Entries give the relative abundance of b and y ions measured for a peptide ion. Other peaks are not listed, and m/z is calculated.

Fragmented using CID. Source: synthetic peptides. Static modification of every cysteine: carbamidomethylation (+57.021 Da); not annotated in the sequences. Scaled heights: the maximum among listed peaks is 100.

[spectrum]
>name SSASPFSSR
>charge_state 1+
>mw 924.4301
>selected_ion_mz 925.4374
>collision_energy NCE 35
[262.151] 1 <y(2)>
[333.140] 6 <b(4)>
[349.183] 18 <y(3)>
[430.193] 7 <b(5)>
[496.251] 11 <y(4)>
[577.262] 25 <b(6)>
[593.304] 100 <y(5)>
[664.294] 11 <b(7)>
[680.336] 39 <y(6)>
[751.373] 38 <y(7)>
[838.405] 11 <y(8)>

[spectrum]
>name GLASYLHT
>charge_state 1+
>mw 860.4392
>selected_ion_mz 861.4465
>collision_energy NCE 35
[257.124] 5 <y(2)>
[370.208] 5 <y(3)>
[492.245] 2 <b(5)>
[533.272] 3 <y(4)>
[605.329] 7 <b(6)>
[620.304] 6 <y(5)>
[691.341] 7 <y(6)>
[742.388] 100 <b(7)>

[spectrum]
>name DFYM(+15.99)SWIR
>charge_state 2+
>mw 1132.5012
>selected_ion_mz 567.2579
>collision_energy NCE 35
[175.119] 15 <y(1)>
[263.103] 26 <b(2)>
[288.203] 22 <y(2)>
[426.166] 20 <b(3)>
[436.210] 100 <y(6)++>
[474.282] 19 <y(3)>
[509.744] 11 <y(7)++>
[561.314] 46 <y(4)>
[573.201] 4 <b(4)>
[660.233] 11 <b(5)>
[708.350] 56 <y(5)>
[846.313] 11 <b(6)>
[871.413] 98 <y(6)>
[959.397] 24 <b(7)>

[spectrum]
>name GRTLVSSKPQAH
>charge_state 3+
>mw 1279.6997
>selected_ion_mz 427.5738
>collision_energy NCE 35
[156.077] 22 <y(1)>
[226.616] 17 <y(4)++>
[227.114] 12 <y(2)>
[264.169] 5 <b(5)++>
[290.664] 7 <y(5)++>
[307.685] 7 <b(6)++>
[315.178] 12 <b(3)>
[334.180] 12 <y(6)++>
[351.201] 5 <b(7)++>
[355.172] 5 <y(3)>
[377.696] 17 <y(7)++>
[415.248] 41 <b(8)++>
[452.225] 100 <y(4)>
[463.775] 5 <b(9)++>
[527.330] 51 <b(5)>
[527.804] 51 <b(10)++>
[534.296] 5 <y(10)++>
[563.322] 39 <b(11)++>
[580.320] 5 <y(5)>
[614.362] 24 <b(6)>
[667.352] 10 <y(6)>
[701.394] 39 <b(7)>
[754.384] 7 <y(7)>
[829.489] 5 <b(8)>

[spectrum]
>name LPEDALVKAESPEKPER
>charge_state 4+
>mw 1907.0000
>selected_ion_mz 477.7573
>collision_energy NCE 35
[390.875] 1 <y(10)+++>
[401.214] 2 <y(3)>
[421.722] 6 <y(7)++>
[485.272] 2 <y(13)+++>
[521.762] 3 <y(9)++>
[523.614] 3 <y(14)+++>
[566.628] 22 <y(15)+++>
[585.809] 3 <y(10)++>
[598.979] 100 <y(16)+++>
[635.344] 1 <y(11)++>
[784.918] 2 <y(14)++>

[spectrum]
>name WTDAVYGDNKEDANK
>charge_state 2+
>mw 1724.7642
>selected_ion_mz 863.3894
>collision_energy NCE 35
[261.156] 2 <y(2)>
[288.134] 6 <b(2)>
[332.193] 9 <y(3)>
[403.161] 6 <b(3)>
[447.220] 7 <y(4)>
[474.198] 9 <b(4)>
[573.267] 13 <b(5)>
[576.262] 7 <y(5)>
[577.260] 5 <y(10)++>
[626.794] 2 <y(11)++>
[662.312] 21 <y(12)++>
[697.797] 1 <b(12)++>
[704.357] 3 <y(6)>
[719.826] 16 <y(13)++>
[736.330] 6 <b(6)>
[770.350] 12 <y(14)++>
[790.337] 5 <b(14)++>
[793.352] 1 <b(7)>
[818.400] 25 <y(7)>
[908.378] 8 <b(8)>
[933.427] 8 <y(8)>
[990.449] 57 <y(9)>
[1022.421] 2 <b(9)>
[1150.516] 3 <b(10)>
[1153.512] 100 <y(10)>
[1252.580] 19 <y(11)>
[1279.559] 7 <b(11)>
[1323.618] 7 <y(12)>
[1394.586] 15 <b(12)>
[1438.645] 7 <y(13)>
[1465.623] 7 <b(13)>
[1579.666] 6 <b(14)>

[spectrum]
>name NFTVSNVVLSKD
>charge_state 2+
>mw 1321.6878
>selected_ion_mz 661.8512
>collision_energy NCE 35
[262.140] 11 <y(2)>
[330.700] 1 <y(6)++>
[349.172] 14 <y(3)>
[363.166] 5 <b(3)>
[387.721] 3 <y(7)++>
[431.237] 5 <y(8)++>
[462.256] 20 <y(4)>
[480.772] 4 <y(9)++>
[549.267] 8 <b(5)>
[561.324] 27 <y(5)>
[595.332] 61 <b(11)++>
[604.830] 100 <y(11)++>
[762.378] 11 <b(7)>
[774.436] 8 <y(7)>
[861.468] 38 <y(8)>
[960.536] 14 <y(9)>
[974.531] 23 <b(9)>
[1061.584] 35 <y(10)>

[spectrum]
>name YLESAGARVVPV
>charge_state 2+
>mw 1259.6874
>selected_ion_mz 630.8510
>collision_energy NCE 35
[277.155] 12 <b(2)>
[406.197] 10 <b(3)>
[428.256] 2 <y(9)++>
[474.251] 1 <b(9)++>
[492.777] 5 <y(10)++>
[493.229] 8 <b(4)>
[549.319] 2 <y(11)++>
[564.266] 29 <b(5)>
[569.377] 41 <y(5)>
[621.288] 12 <b(6)>
[640.414] 16 <y(6)>
[692.325] 19 <b(7)>
[697.436] 100 <y(7)>
[768.473] 18 <y(8)>
[855.505] 34 <y(9)>
[984.547] 35 <y(10)>

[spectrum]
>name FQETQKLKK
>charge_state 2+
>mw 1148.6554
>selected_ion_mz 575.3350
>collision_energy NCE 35
[258.697] 22 <y(4)++>
[275.208] 12 <y(2)>
[276.134] 44 <b(2)>
[322.726] 1 <y(5)++>
[373.250] 1 <y(6)++>
[388.292] 14 <y(3)>
[405.177] 17 <b(3)>
[438.235] 6 <b(7)++>
[502.282] 32 <b(8)++>
[506.225] 4 <b(4)>
[516.387] 13 <y(4)>
[634.283] 10 <b(5)>
[644.445] 10 <y(5)>
[745.493] 44 <y(6)>
[762.378] 9 <b(6)>
[874.536] 100 <y(7)>
[875.462] 84 <b(7)>
[1002.594] 6 <y(8)>
[1003.557] 55 <b(8)>

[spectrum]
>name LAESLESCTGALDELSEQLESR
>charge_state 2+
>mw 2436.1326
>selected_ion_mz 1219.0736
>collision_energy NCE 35
[391.194] 8 <y(3)>
[401.203] 2 <b(4)>
[504.278] 13 <y(4)>
[514.287] 7 <b(5)>
[632.336] 40 <y(5)>
[643.330] 12 <b(6)>
[659.828] 5 <y(11)++>
[695.346] 5 <y(12)++>
[730.362] 8 <b(7)>
[761.379] 35 <y(6)>
[774.381] 5 <y(14)++>
[848.411] 100 <y(7)>
[854.396] 8 <y(15)++>
[890.392] 7 <b(8)>
[897.912] 5 <y(16)++>
[961.495] 48 <y(8)>
[962.434] 20 <y(17)++>
[991.440] 13 <b(9)>
[1018.976] 22 <y(18)++>
[1048.462] 18 <b(10)>
[1062.492] 23 <y(19)++>
[1090.537] 60 <y(9)>
[1119.499] 43 <b(11)>
[1127.013] 33 <y(20)++>
[1162.531] 18 <y(21)++>
[1205.564] 88 <y(10)>
[1232.583] 12 <b(12)>
[1318.649] 88 <y(11)>
[1347.610] 20 <b(13)>
[1389.686] 37 <y(12)>
[1446.707] 75 <y(13)>
[1476.652] 23 <b(14)>
[1547.755] 53 <y(14)>
[1589.736] 30 <b(15)>
[1676.768] 10 <b(16)>
[1707.785] 28 <y(15)>
[1794.817] 63 <y(16)>
[1805.811] 12 <b(17)>
[1923.860] 17 <y(17)>
[1933.870] 8 <b(18)>

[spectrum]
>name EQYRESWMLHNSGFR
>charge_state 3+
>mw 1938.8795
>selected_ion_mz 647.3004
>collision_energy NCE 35
[233.624] 2 <y(4)++>
[322.187] 3 <y(2)>
[359.175] 53 <y(6)++>
[379.209] 6 <y(3)>
[415.717] 18 <y(7)++>
[421.172] 2 <b(3)>
[466.241] 39 <y(4)>
[481.237] 18 <y(8)++>
[490.217] 6 <b(7)++>
[555.737] 11 <b(8)++>
[574.277] 11 <y(9)++>
[577.273] 6 <b(4)>
[580.284] 100 <y(5)>
[612.279] 11 <b(9)++>
[617.793] 11 <y(10)++>
[680.809] 31 <b(10)++>
[682.314] 3 <y(11)++>
[706.315] 6 <b(5)>
[717.343] 94 <y(6)>
[737.830] 29 <b(11)++>
[760.365] 2 <y(12)++>
[781.346] 5 <b(12)++>
[793.348] 11 <b(6)>
[809.857] 10 <b(13)++>
[830.427] 32 <y(7)>
[841.896] 21 <y(13)++>
[883.391] 13 <b(14)++>
[961.467] 16 <y(8)>
[979.427] 24 <b(7)>
[1110.467] 27 <b(8)>
[1147.547] 5 <y(9)>
[1223.551] 37 <b(9)>

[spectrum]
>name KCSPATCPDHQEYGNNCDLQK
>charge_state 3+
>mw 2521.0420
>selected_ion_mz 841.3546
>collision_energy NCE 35
[272.631] 3 <b(5)++>
[275.171] 6 <y(2)>
[289.133] 6 <b(2)>
[376.165] 6 <b(3)>
[388.255] 14 <y(3)>
[451.697] 3 <b(8)++>
[503.282] 11 <y(4)>
[509.210] 6 <b(9)++>
[544.255] 6 <b(5)>
[556.245] 3 <y(9)++>
[577.740] 17 <b(10)++>
[620.767] 6 <y(10)++>
[641.769] 20 <b(11)++>
[645.302] 6 <b(6)>
[663.313] 17 <y(5)>
[684.796] 9 <y(11)++>
[706.290] 23 <b(12)++>
[753.326] 20 <y(12)++>
[777.356] 97 <y(6)>
[787.822] 100 <b(13)++>
[805.333] 74 <b(7)>
[810.839] 31 <y(13)++>
[816.333] 31 <b(14)++>
[859.365] 17 <y(14)++>
[873.354] 14 <b(15)++>
[891.399] 11 <y(7)>
[939.381] 23 <y(15)++>
[948.420] 14 <y(8)>
[989.905] 14 <y(16)++>
[1010.391] 3 <b(17)++>
[1017.413] 17 <b(9)>
[1025.423] 6 <y(17)++>
[1073.949] 60 <y(18)++>
[1111.484] 29 <y(9)>
[1117.465] 100 <y(19)++>
[1124.446] 17 <b(19)++>
[1154.472] 17 <b(10)>
[1188.476] 46 <b(20)++>
[1197.481] 69 <y(20)++>
[1240.526] 23 <y(10)>
[1368.585] 6 <y(11)>
[1505.644] 6 <y(12)>